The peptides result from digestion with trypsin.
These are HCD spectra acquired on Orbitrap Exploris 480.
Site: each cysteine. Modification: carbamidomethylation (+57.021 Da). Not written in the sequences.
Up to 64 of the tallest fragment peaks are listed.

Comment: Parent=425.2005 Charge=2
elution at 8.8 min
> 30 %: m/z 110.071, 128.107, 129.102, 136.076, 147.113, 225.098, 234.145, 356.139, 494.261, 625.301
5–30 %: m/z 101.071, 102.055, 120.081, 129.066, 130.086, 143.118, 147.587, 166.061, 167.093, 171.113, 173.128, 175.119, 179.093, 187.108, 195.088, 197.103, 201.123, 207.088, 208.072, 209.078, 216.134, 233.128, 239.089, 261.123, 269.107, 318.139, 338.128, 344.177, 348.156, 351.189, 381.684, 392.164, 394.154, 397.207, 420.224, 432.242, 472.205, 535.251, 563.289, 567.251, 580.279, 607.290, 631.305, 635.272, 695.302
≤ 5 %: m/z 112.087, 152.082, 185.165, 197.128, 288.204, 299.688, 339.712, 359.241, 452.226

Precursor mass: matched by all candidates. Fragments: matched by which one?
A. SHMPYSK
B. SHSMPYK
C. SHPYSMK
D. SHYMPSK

A
Matched b and y ions stand at 8 for A, 4 for B, 4 for C and 5 for D.

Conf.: almost certain
Peak labels:
* 110.071 = imm(H)
* 129.102 = y1-H2O
* 130.086 = y1-NH3
* 136.076 = imm(Y)
* 147.113 = y1
* 197.103 = a2
* 207.088 = b2-H2O
* 216.134 = y2-H2O
* 225.098 = b2
* 233.128 = int PY-CO
* 234.145 = y2
* 261.123 = int PY
* 269.107 = int HM
* 338.128 = b3-H2O
* 348.156 = int PYS
* 356.139 = b3
* 381.684 = y6^2+
* 392.164 = int MPY
* 397.207 = y3
* 494.261 = y4
* 607.290 = y5-H2O
* 625.301 = y5